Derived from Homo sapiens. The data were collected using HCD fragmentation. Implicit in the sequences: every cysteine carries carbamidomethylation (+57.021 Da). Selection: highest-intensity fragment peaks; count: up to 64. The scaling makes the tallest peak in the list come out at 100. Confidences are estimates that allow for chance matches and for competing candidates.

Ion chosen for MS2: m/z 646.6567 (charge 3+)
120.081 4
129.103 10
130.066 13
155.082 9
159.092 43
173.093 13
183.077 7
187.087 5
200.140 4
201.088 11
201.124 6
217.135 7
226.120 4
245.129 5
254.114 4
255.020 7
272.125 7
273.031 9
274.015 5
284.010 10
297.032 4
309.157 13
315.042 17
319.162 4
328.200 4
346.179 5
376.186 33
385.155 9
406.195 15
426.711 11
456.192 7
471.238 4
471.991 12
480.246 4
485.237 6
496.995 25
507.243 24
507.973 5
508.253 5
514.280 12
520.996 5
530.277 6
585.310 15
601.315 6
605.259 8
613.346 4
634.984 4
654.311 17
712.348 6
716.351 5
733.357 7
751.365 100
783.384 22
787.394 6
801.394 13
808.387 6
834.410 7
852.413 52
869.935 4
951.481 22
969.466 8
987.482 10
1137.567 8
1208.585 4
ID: SKEQ(+0.98)KQAWVTPFTSGDK 0.45; or SKEQKQ(+0.98)AWVTPFTSGDK 0.40
Protein match: Short-chain specific acyl-CoA dehydrogenase, mitochondrial (ACADS, P16219); Protein positions: 132-148; Neutral mass: 1936.948 Da
Assignments (best match): [(751.365, "y_7"), (852.413, "y_8"), (159.092, "Imm-W"), (376.186, "y_7++"), (507.243, "y_5"), (951.481, "y_9"), (654.311, "y_6"), (406.195, "y_4"), (173.093, "b_3++"), (514.280, "int. KQAW"), (426.711, "y_8++"), (129.103, "y_1-H2O"), (1137.567, "y_10"), (605.259, "int. PFTSGD"), (834.410, "y_8-H2O"), (217.135, "int. PF-CO"), (733.357, "y_7-H2O"), (201.124, "int. VT"), (346.179, "int. TPF"), (245.129, "int. PF"), (328.200, "int. KQA"), (319.162, "y_3"), (120.081, "Imm-F")]